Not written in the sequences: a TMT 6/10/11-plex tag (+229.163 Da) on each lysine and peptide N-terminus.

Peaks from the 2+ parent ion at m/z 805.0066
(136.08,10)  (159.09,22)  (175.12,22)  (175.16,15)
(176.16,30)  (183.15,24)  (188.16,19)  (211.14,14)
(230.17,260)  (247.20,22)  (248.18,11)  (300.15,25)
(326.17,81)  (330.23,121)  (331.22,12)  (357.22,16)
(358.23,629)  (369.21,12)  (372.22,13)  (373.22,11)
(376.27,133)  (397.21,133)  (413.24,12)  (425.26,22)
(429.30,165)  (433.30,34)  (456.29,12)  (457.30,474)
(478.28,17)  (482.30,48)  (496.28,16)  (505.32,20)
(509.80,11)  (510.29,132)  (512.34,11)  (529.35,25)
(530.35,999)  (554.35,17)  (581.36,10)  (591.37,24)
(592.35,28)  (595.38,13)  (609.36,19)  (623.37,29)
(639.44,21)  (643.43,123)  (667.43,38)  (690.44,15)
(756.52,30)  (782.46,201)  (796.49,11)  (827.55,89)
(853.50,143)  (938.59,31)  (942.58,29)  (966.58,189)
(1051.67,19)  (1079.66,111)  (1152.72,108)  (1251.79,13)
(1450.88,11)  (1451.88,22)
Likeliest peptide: QVPIDALIPGK, probability 99%
Theoretical neutral mass: 1608.0016 Da | Backbone bonds with an ion: 10 of 10 | Neutral mass: 1607.999 Da | Order not fixed by the main ion series: none
Labelled peaks: int. PI-CO = 183.15 | int. PI = 211.14 | whole tag = 230.17 | int. IDA = 300.15 | int. PID = 326.17 | a1 = 330.23 | b1 = 358.23 | y1 = 376.27 | int. PIDA = 397.21 | int. IDAL = 413.24 | a2 = 429.30 | y2 = 433.30 | b2 = 457.30 | int. PIDAL = 510.29 | y3-H2O = 512.34 | y3 = 530.35 | b3 = 554.35 | int. PIDALI = 623.37 | a4 = 639.44 | y4 = 643.43 | b4 = 667.43 | y5 = 756.52 | b5 = 782.46 | prec-NH3 2+ = 796.49 | y6 = 827.55 | b6 = 853.50 | a7 = 938.59 | y7 = 942.58 | b7 = 966.58 | a8 = 1051.67 | b8 = 1079.66 | y9 = 1152.72 | y10 = 1251.79

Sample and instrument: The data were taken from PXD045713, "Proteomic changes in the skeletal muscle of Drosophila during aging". The sample was taken from Drosophila melanogaster. Sample conditions: run type: fraction series; strain: w1118; material: thorax (skeletal muscle), male; mixed conditions: age 1 week and 8 weeks; fraction: 2. The proteins had been digested by trypsin. Acquired on Orbitrap Fusion with HCD.